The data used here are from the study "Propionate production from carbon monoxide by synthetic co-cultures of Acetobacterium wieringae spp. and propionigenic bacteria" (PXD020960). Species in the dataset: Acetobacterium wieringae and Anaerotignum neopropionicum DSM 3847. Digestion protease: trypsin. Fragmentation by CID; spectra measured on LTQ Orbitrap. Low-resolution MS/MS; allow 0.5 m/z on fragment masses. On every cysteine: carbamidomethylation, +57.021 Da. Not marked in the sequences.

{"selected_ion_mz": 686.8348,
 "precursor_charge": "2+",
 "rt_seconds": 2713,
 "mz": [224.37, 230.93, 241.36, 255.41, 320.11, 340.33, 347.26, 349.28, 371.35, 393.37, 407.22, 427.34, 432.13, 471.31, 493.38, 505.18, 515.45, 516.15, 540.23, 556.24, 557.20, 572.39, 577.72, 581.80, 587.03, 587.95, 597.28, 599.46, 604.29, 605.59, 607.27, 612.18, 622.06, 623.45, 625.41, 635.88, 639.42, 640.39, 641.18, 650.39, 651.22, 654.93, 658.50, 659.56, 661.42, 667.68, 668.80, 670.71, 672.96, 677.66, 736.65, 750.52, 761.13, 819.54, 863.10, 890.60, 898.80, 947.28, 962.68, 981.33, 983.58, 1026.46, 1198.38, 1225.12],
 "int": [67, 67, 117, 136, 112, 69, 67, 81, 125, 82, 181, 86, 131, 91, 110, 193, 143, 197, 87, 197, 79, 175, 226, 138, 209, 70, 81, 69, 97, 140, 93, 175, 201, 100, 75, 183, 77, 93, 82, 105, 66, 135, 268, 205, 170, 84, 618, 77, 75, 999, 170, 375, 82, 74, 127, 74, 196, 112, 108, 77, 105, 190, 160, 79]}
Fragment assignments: 393.37 is y3 +FAR, 750.52 is y6 +EDI, 432.13 is y7²⁺ +I, 1026.46 is y8 +Y, 347.26 is b3 +MNT, 1198.38 is b10, 604.29 is y5-NH3, 677.66 is parent-H2O²⁺
Putative peptide: MNTYIEDIFAR
Confidence: 95%
Modified residues: none
Calculated monoisotopic mass: 1371.6493 Da
Matched intensity: 22%
Cleavages seen: 5 of 10
Taxon: Acetobacterium wieringae
Neutral mass: 1371.655 Da